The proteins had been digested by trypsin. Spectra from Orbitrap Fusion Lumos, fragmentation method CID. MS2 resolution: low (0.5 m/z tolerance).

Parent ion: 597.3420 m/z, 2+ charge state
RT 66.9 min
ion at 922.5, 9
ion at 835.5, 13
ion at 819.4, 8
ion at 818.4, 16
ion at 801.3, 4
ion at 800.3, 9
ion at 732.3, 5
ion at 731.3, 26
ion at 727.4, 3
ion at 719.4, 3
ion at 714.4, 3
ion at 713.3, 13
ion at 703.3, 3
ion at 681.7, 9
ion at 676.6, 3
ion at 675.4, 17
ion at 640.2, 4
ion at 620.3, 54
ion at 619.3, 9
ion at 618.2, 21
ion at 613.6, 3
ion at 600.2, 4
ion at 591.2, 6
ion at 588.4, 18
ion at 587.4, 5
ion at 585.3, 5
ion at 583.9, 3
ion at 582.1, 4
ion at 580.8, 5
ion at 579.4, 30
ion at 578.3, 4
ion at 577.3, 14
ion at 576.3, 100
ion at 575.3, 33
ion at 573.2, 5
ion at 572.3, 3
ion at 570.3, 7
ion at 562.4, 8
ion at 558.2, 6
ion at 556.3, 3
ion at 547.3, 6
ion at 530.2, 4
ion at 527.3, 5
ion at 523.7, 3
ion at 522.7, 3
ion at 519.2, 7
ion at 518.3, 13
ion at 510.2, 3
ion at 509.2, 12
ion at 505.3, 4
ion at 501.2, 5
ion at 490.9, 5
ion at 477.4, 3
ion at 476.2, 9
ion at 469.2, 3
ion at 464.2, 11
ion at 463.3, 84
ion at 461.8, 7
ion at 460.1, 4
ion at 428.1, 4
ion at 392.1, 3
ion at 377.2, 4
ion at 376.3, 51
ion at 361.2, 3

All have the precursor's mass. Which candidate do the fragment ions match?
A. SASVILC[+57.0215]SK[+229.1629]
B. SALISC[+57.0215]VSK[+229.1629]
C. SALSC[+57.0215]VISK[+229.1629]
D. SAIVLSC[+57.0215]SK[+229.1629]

The answer is C, SALSC[+57.0215]VISK[+229.1629]. Matched b and y fragment ions: 5 for A, 8 for B, 12 for C and 7 for D.

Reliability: 0.99
Assignments:
m/z 376.3: y1
m/z 377.2: y1 M+1
m/z 463.3: y2
m/z 464.2: y2 M+1
m/z 501.2: b5-H2O
m/z 509.2: y7-H2O++
m/z 518.3: y7++
m/z 519.2: b5
m/z 576.3: y3
m/z 577.3: y3 M+1
m/z 588.4: p-H2O++
m/z 600.2: b6-H2O
m/z 618.2: b6
m/z 619.3: b6 M+1
m/z 675.4: y4
m/z 676.6: y4 M+1
m/z 703.3: a7
m/z 713.3: b7-H2O
m/z 714.4: b7-H2O M+1
m/z 731.3: b7
m/z 732.3: b7 M+1
m/z 800.3: b8-H2O
m/z 801.3: b8-H2O M+1
m/z 818.4: b8
m/z 819.4: b8 M+1
m/z 835.5: y5
m/z 922.5: y6